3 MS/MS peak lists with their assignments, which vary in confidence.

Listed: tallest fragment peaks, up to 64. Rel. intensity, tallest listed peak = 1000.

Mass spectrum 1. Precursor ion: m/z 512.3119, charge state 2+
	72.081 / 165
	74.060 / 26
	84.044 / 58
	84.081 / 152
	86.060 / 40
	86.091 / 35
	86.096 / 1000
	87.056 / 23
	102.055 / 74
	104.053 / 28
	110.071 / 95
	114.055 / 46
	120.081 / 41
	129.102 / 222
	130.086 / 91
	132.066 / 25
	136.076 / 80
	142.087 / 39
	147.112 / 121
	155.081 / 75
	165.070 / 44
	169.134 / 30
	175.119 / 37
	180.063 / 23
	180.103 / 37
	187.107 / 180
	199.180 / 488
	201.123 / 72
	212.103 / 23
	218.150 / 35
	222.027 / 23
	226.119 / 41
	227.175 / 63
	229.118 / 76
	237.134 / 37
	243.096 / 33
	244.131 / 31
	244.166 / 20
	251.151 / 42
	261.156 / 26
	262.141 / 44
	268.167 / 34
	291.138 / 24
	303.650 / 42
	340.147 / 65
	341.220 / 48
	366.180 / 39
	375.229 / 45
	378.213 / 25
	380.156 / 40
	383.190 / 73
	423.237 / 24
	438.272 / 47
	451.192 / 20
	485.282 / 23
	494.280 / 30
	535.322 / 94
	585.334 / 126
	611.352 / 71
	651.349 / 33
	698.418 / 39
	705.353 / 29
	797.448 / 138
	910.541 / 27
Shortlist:
1. LIK(cm)VHLDK 75%
Identified fragments: imm L/I = 86.096, a2 = 199.180, y1-H2O = 129.102, imm V = 72.081, imm K-NH3 = 84.081, y6 = 797.448, y1 = 147.112, imm H = 110.071, y1-NH3 = 130.086, internal LD = 229.118, internal LD-CO = 201.123, y5 = 611.352, b2 = 227.175, y3 = 375.229, y2 = 262.141, internal HL = 251.151, internal HLD = 366.180, internal VH = 237.134, y2-H2O = 244.131, y4-H2O = 494.280, y7 = 910.541, internal K(cm)VH = 423.237

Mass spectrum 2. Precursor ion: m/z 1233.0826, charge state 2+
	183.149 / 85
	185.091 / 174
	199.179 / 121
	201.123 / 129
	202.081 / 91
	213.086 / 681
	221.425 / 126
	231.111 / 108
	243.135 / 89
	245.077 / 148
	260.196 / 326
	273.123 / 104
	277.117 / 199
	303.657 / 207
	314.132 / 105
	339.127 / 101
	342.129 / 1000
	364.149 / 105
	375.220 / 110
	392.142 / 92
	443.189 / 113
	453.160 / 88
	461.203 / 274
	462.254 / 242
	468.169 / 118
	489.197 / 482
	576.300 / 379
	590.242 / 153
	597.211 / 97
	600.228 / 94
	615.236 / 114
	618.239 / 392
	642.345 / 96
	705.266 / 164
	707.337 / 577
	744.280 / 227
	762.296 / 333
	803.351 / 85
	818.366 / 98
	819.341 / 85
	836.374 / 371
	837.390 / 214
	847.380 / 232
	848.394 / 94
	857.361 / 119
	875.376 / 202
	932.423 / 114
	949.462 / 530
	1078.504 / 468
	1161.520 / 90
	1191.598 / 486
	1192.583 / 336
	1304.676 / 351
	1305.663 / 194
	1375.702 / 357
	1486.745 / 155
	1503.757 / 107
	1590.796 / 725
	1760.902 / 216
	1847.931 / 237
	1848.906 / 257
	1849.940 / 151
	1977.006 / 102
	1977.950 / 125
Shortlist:
1. PDEFESGISQALLELEMNSDLK 98%
Modifications: none; Monoisotopic mass: 2464.1679 Da; Matched intensity: 79%
Identified fragments: b3 = 342.129, y14 = 1590.796, b2 = 213.086, y6 = 707.337, y8 = 949.462, y10 = 1191.598, b4 = 489.197, y9 = 1078.504, b5 = 618.239, y5 = 576.300, y7 = 836.374, y12 = 1375.702, y11 = 1304.676, b7 = 762.296, y2 = 260.196, a4 = 461.203, y4 = 462.254, y17 = 1847.931, a8 = 847.380, b7-H2O = 744.280, y16 = 1760.902, b8 = 875.376, internal EF = 277.117, a2 = 185.091, b6 = 705.266, y13-NH3 = 1486.745, a5 = 590.242, internal DE = 245.077, internal IS = 201.123, b8-H2O = 857.361, y8-NH3 = 932.423, y3 = 375.220, y13 = 1503.757, a3 = 314.132, internal FES = 364.149, y18 = 1977.006, y7-H2O = 818.366, b5-H2O = 600.228, internal DEF = 392.142, internal NS = 202.081, internal LE = 243.135, y7-NH3 = 819.341

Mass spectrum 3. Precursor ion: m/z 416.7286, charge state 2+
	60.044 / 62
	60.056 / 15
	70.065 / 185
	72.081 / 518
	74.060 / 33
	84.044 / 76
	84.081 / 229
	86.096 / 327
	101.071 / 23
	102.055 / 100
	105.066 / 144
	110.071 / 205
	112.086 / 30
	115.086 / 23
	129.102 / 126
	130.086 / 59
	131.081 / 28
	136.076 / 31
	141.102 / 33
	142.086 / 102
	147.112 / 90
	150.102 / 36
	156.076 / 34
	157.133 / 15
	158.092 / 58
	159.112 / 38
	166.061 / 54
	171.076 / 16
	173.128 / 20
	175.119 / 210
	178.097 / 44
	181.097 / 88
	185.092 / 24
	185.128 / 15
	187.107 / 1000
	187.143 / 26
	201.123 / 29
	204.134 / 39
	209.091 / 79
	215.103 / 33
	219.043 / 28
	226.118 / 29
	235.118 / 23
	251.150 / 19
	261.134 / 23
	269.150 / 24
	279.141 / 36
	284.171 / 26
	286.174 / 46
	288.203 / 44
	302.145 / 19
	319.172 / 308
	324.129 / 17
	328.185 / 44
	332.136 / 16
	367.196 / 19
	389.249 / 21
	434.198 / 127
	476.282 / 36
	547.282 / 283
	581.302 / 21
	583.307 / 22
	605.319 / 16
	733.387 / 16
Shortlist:
1. VK(cm)LDGSR 75%
Identified fragments: imm V = 72.081, imm L/I = 86.096, y3 = 319.172, y5 = 547.282, y1 = 175.119, y4 = 434.198, y4-NH3^2 = 209.091, imm S = 60.044, y1-NH3 = 158.092, b2 = 286.174, imm R-NH3 = 112.086, b2-NH3 = 269.150, y6^2 = 367.196, y3-NH3 = 302.145, y6 = 733.387

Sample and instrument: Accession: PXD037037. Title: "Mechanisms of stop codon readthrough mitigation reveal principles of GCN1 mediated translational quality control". Species in the dataset: Caenorhabditis elegans and Homo sapiens. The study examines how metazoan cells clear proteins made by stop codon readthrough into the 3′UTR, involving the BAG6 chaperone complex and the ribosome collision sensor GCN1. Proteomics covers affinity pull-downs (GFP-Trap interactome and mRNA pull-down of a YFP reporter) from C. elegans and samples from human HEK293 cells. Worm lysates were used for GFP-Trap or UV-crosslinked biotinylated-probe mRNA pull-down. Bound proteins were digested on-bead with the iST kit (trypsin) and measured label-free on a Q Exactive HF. The peptides come from proteins digested with trypsin. Fragmentation by HCD; spectra measured on Q Exactive HF.